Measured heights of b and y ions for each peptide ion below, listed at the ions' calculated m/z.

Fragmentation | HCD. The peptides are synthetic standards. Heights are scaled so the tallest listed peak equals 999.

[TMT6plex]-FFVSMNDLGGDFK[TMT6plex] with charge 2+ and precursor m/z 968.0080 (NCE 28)
376.276 [230] (y1); 377.239 [350] (b1); 523.344 [999] (y2); 524.307 [270] (b2);
623.375 [430] (b3); 638.371 [40] (y3); 695.393 [70] (y4); 710.407 [140] (b4);
752.414 [180] (y5); 779.892 [10] (y12++); 841.448 [90] (b5); 865.498 [430] (y6);
955.491 [80] (b6); 980.525 [70] (y7); 1070.518 [290] (b7); 1094.568 [80] (y8);
1183.602 [70] (b8); 1225.608 [50] (y9); 1240.623 [20] (b9); 1297.645 [10] (b10);
1312.641 [140] (y10); 1411.709 [60] (y11); 1412.672 [190] (b11)

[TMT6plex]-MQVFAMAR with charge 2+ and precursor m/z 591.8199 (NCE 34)
175.119 [999] (y1); 361.211 [375] (b1); 489.269 [375] (b2); 588.338 [500] (b3);
595.302 [250] (y5); 694.370 [250] (y6); 735.406 [375] (b4); 806.443 [624] (b5);
822.429 [375] (y7); 937.484 [375] (b6); 1008.521 [250] (b7)

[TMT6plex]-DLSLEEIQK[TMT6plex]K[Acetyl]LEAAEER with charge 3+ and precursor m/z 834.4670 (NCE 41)
175.119 [829] (y1); 288.143 [10] (y5++); 304.162 [889] (y2); 345.197 [999] (b1);
433.204 [60] (y3); 458.281 [320] (b2); 504.241 [120] (y4); 545.313 [490] (b3);
575.278 [420] (y5); 658.397 [300] (b4); 672.888 [60] (y9++); 704.321 [150] (y6);
736.917 [60] (y10++); 757.945 [190] (b9++); 787.440 [390] (b5); 793.459 [100] (y11++);
817.405 [190] (y7); 842.998 [180] (b10++); 857.980 [40] (y12++); 899.540 [100] (b11++);
916.482 [420] (b6); 922.502 [30] (y13++); 964.061 [110] (b12++); 987.511 [170] (y8);
999.580 [70] (b13++); 1022.560 [50] (y15++); 1029.567 [140] (b7); 1035.098 [30] (b14++);
1079.102 [60] (y16++); 1099.620 [30] (b15++); 1157.625 [90] (b8); 1164.141 [70] (b16++);
1344.768 [40] (y9); 1472.827 [30] (y10)

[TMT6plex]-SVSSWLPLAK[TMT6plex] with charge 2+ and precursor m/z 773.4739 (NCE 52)
317.202 [999] (b1); 376.276 [270] (y1); 416.271 [480] (b2); 447.313 [270] (y2);
503.303 [649] (b3); 560.397 [60] (y3); 590.335 [569] (b4); 657.450 [150] (y4);
776.414 [90] (b5); 889.498 [30] (b6)

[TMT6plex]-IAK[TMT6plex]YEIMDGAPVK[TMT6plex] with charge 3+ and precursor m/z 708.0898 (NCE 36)
286.702 [160] (y3++); 343.254 [280] (b1); 376.276 [769] (y1); 386.278 [130] (b3++);
414.291 [120] (b2); 467.810 [100] (b4++); 475.344 [150] (y2); 532.331 [839] (b5++);
572.397 [999] (y3); 588.873 [360] (b6++); 643.434 [80] (y4); 654.393 [150] (b7++);
700.456 [500] (y5); 711.907 [370] (b8++); 740.418 [280] (b9++); 771.549 [40] (b3);
775.936 [190] (b10++); 815.482 [170] (y6); 854.989 [70] (y11++); 873.997 [30] (b12++);
890.508 [80] (y12++); 946.523 [100] (y7); 1059.607 [60] (y8); 1063.655 [50] (b5)